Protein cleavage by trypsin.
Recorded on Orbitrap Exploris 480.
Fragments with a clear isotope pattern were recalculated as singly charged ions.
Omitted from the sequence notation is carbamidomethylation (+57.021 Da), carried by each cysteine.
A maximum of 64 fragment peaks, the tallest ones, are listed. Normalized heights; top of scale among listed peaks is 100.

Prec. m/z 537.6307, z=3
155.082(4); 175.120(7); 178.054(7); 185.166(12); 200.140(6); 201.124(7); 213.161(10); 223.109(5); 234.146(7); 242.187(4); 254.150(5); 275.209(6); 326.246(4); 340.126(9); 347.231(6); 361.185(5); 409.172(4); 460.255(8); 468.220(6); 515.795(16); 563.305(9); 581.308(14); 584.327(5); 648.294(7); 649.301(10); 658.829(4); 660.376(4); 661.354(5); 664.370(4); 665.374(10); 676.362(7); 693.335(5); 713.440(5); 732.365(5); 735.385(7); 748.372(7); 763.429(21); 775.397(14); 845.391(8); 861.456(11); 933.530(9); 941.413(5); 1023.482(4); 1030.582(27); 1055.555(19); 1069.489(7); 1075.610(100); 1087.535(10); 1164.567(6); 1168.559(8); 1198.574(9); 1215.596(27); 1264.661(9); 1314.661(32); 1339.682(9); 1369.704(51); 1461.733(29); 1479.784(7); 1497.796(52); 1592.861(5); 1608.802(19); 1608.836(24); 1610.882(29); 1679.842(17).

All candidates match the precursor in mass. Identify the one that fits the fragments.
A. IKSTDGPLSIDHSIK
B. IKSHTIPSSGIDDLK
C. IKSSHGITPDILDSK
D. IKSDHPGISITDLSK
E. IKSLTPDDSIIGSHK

D, IKSDHPGISITDLSK.

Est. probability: 99%
Peak labels:
- y2, 234.146
- b2, 242.187
- int(SDH), 340.126
- y3, 347.231
- int(KSDH), 468.220
- y10 2+, 515.795
- y5, 563.305
- b5, 581.308
- y11 2+, 584.327
- b7, 735.385
- y7, 763.429
- y9, 933.530
- y10, 1030.582
- b12, 1264.661
- y13, 1369.704
- y14-H2O, 1479.784
- y14, 1497.796
- precursor, 1610.882